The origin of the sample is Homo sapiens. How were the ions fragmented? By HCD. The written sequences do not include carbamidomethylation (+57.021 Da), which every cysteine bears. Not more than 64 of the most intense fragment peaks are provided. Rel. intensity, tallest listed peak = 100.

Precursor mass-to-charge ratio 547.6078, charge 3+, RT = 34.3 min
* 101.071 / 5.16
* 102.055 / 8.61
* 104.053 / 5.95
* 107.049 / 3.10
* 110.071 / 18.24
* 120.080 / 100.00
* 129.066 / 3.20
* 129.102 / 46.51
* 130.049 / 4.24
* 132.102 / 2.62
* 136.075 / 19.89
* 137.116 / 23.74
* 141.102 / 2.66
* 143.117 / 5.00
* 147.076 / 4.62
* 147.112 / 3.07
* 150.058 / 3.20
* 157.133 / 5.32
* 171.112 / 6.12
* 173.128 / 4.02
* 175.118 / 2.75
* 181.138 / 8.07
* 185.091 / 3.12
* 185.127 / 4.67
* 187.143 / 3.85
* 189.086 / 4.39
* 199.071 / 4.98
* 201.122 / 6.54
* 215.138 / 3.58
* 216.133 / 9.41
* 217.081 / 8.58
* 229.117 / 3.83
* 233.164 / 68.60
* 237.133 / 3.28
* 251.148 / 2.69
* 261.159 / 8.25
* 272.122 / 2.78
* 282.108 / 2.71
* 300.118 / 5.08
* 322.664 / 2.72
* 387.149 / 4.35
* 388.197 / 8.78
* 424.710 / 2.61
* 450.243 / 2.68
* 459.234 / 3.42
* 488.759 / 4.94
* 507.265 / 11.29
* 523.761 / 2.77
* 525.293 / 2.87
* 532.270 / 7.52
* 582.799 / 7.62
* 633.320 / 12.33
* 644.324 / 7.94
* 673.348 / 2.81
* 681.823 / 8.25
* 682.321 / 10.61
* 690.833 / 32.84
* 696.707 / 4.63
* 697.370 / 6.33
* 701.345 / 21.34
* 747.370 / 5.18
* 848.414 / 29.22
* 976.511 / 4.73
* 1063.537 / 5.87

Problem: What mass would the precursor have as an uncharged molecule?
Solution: By the relation M = (m/z − 1.00728) × 3, M is 1639.802 Da.

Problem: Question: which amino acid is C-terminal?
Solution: Glutamine (Q).

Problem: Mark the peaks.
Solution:
- 147.076: y1
- 450.243: y3
- 507.265: y4
- 644.324: y5
- 322.664: y5 2+
- 701.345: y6
- 848.414: y7
- 424.710: y7 2+
- 976.511: y8
- 488.759: y8 2+
- 1063.537: y9
- 532.270: y9 2+
- 582.799: y10 2+
- 633.320: y11 2+
- 690.833: y12 2+
- 747.370: y13 2+
- 261.159: b2
- 129.066: y1-H2O
- 130.049: y1-NH3
- 523.761: y9-NH3 2+
- 681.823: y12-H2O 2+
- 682.321: y12-NH3 2+
- 388.197: b7-H2O 2+
- 233.164: a2
- 189.086: int. TS
- 199.071: int. DT-H2O
- 201.122: int. ID-CO
- 216.133: int. SK
- 217.081: int. DT
- 229.117: int. ID
- 101.071: imm(Q)
- 110.071: imm(H)
- 120.080: imm(F)

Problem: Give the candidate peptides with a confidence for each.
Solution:
- FIDTTSKFGHGRFQ	0.99